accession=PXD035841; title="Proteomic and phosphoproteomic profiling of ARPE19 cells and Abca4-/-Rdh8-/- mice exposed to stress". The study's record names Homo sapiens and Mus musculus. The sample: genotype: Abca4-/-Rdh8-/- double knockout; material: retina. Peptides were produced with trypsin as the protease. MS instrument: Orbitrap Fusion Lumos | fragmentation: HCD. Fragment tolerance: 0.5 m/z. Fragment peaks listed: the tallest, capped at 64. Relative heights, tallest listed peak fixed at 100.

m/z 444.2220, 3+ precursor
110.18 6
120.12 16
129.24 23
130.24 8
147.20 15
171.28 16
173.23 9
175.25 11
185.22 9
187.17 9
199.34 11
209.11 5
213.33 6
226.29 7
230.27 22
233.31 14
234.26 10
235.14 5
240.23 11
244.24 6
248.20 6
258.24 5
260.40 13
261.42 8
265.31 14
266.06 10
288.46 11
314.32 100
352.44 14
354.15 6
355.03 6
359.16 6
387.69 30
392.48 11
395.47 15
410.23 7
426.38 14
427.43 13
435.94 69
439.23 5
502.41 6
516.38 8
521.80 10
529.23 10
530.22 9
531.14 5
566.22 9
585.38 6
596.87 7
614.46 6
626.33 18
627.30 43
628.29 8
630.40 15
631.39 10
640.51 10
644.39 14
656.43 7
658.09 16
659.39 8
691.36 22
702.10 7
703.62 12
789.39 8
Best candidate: no peptide assigned
Neutral mass: 1329.644 Da